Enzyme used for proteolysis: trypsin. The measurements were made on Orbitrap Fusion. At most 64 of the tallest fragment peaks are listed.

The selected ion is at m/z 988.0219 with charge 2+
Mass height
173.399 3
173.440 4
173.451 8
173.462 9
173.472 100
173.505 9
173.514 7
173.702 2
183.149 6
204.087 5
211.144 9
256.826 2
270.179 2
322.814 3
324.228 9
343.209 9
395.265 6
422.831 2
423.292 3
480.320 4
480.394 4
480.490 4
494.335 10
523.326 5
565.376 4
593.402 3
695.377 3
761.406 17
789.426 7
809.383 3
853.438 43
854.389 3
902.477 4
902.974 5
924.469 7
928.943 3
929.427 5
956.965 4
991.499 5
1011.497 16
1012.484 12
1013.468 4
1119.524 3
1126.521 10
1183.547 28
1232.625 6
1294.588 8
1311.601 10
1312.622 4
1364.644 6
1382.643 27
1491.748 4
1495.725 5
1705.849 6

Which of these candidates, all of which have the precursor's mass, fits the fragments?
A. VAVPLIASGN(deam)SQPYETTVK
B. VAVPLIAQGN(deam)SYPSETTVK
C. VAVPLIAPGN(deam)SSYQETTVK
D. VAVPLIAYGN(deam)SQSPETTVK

B, sequence VAVPLIAQGN(deam)SYPSETTVK.

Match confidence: 98%
Assigned peaks: 761.41 y7 | 924.47 y8 | 1011.50 y9 | 1126.52 y10 | 1183.55 y11 | 1311.60 y12 | 1382.64 y13 | 1495.73 y14 | 1705.85 y16 | 853.44 y16++ | 902.97 y17++ | 270.18 b3 | 480.32 b5 | 593.40 b6 | 1294.59 y12-NH3 | 1364.64 y13-H2O | 183.15 internal-PL-CO | 211.14 internal-PL | 324.23 internal-PLI | 395.27 internal-PLIA | 523.33 internal-PLIAQ